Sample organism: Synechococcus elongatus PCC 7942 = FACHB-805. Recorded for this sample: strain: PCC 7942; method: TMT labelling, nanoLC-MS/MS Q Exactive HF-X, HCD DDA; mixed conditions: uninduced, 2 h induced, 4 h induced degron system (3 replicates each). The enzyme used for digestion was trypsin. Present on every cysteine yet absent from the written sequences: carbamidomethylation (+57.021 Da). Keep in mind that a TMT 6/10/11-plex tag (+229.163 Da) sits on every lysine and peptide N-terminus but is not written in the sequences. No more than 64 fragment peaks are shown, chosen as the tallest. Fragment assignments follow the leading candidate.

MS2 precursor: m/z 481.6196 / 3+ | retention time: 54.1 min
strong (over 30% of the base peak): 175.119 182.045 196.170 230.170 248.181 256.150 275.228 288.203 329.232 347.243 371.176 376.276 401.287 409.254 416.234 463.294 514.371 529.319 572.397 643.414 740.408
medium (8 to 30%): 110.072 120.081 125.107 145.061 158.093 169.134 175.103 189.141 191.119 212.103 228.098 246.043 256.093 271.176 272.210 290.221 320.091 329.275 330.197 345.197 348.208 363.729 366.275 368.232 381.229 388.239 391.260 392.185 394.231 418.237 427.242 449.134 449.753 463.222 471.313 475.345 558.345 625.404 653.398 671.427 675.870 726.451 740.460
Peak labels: {"y1 +K": 376.276, "y2 +V": 475.345, "y3 +P": 572.397, "b1 +D": 345.197, "b2 +A": 416.234, "b3 +L": 529.319, "b5 +PN": 740.408, "a2": 388.239, "intact tag": 230.170}
Leading candidate: DALPNMPVK
Chance of being right: 0.99
Next best: none in contention
Mods: only the fixed ones; Molecular formula: C59[13C]8H113N13[15N]2O17S; Mass error: +0.1 ppm; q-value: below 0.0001; Protein match: Large ribosomal subunit protein uL14 (rplN, Q31L17); Protein positions: 44-52; Organism: Synechococcus elongatus